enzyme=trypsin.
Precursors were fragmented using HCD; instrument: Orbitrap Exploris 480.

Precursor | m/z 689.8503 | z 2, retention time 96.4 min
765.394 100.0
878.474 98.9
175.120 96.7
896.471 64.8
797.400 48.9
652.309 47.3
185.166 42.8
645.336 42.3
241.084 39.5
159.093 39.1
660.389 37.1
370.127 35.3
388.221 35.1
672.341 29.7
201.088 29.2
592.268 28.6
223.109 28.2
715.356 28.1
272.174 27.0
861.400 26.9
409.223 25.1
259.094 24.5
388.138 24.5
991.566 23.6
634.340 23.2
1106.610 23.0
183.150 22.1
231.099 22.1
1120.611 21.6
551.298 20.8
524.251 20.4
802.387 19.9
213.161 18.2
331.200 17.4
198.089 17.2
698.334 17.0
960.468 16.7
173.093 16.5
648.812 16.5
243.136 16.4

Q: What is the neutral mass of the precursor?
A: By the relation M = (m/z − 1.00728) × 2, M is 1377.686 Da.

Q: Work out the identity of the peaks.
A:
ion	m/z
y1 +R	175.120
y3 +FS	409.223
y4 +D	524.251
y5 +Q	652.309
y6 +L	765.394
y7 +L	878.474
y8 +L	991.566
y9 +E	1120.611
b2 +EE	259.094
b3 +E	388.138
b2-H2O	241.084
b3-H2O	370.127
a2	231.099
int(EL)	243.136

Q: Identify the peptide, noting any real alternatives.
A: EEELLLQDFSR (prob. 99%)

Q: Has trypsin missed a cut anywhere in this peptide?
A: Zero.